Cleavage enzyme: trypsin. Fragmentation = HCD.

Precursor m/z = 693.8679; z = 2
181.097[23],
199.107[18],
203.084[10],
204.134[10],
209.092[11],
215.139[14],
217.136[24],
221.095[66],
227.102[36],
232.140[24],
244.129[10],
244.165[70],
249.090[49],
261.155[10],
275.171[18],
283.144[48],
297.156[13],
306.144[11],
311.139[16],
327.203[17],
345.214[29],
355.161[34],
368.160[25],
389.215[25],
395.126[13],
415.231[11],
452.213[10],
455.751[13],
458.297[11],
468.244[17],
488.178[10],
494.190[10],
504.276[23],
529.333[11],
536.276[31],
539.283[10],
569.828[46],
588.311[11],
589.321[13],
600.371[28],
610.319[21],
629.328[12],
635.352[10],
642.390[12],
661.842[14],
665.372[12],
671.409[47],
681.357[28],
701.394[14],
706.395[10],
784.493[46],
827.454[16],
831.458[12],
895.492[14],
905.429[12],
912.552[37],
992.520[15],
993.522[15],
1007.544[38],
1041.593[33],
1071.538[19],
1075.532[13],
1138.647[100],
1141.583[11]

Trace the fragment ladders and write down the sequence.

Taking the precursor at m/z 693.8679 with its charge of 2+, we get a neutral mass of 1385.721 Da.

The y-ion series, read from the C-terminus, with a start of 19.018 (water plus a proton):
y2 244.165: +225.147 = maybe K + P; order not shown
y3 345.214: +101.049 = T
y4 458.297: +113.083 = L/I
y5 529.333: +71.036 = A
y6 600.371: +71.038 = A
y7 671.409: +71.038 = A
y8 784.493: +113.084 = L/I
y9 912.552: +128.059 = Q
y10 1041.593: +129.041 = E
y11 1138.647: +97.054 = P
The gap from the last y ion to the whole peptide (MH+) is 248.08, which corresponds to maybe M(+15.99) + T; order not shown

Sequence with mass gaps: <248.08>PEQLAAALT<225.147>. L stands for leucine or isoleucine, which have the same mass.

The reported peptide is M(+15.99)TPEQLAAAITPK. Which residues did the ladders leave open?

M(+15.99)T accounts for the 248.08 gap (calc. 248.083).
PK accounts for the 225.147 gap (calc. 225.148).
Peptide mass: 1385.722 Da (calculated).

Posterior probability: 99%
Interpreted peaks:
- 181.097: internal TP-H2O
- 199.107: internal TP
- 209.092: internal PE-H2O
- 215.139: internal IT
- 221.095: a2
- 227.102: internal PE
- 244.165: y2
- 249.090: b2
- 327.203: y3-H2O
- 345.214: y3
- 355.161: internal PEQ
- 458.297: y4
- 468.244: internal PEQL
- 529.333: y5
- 539.283: internal PEQLA
- 569.828: y11++
- 600.371: y6
- 610.319: internal PEQLAA
- 671.409: y7
- 784.493: y8
- 912.552: y9
- 1041.593: y10
- 1138.647: y11